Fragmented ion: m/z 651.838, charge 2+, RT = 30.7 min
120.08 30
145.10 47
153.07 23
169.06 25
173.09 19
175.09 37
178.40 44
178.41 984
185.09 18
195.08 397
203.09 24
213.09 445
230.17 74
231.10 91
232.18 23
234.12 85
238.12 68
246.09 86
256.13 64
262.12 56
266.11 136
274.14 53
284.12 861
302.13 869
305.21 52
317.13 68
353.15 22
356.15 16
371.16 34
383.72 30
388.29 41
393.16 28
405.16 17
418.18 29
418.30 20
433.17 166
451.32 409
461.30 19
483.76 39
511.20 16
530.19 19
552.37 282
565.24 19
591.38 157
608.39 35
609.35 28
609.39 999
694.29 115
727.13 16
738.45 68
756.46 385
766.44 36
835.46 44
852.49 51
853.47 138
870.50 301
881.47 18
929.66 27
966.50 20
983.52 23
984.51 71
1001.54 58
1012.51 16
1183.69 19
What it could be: {"[Acetyl]-STAMNFGTK[TMTpro]": 0.99}
Calculated mass: 1301.6610 Da
Share of listed intensity explained: 72%
Cleavages seen: 7 of 8
Protein match: Cytochrome c oxidase assembly protein COX19 (COX19, Q49B96)
Location: 2-10
Organism: Homo sapiens
Observed mass: 1301.661 Da
Residues the ladder does not order: S1-T2
Labelled peaks: 120.08 Imm-F, 145.10 internal-TA-CO, 173.09 internal-TA, 175.09 internal-AM-CO, 203.09 internal-AM, 213.09 b2-H2O, 231.10 b2, 234.12 internal-NF-CO, 246.09 internal-MN, 262.12 internal-NF, 274.14 a3, 284.12 b3-H2O, 302.13 b3, 305.21 intact tag, 317.13 internal-AMN, 393.16 internal-MNF, 418.18 internal-TAMN, 433.17 b4, 451.32 y1, 530.19 b5-NH3, 552.37 y2, 591.38 y3-H2O, 609.39 y3, 694.29 b6, 738.45 y4-H2O, 756.46 y4, 852.49 y5-H2O, 853.47 y5-NH3, 870.50 y5, 983.52 y6-H2O, 984.51 y6-NH3, 1001.54 y6

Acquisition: The sample under study is from Homo sapiens. Conditions of this sample: strain: HCT116; material: cell lysate; extract: soluble fraction after 48-58 °C heat gradient; multiplexed treatments: water control, O-acetyl-ADP-ribose, ADP-ribose, nicotinamide, NAD, AMP (1 mM each). Proteins were digested with trypsin. Data were collected with HCD fragmentation on Orbitrap Fusion Lumos.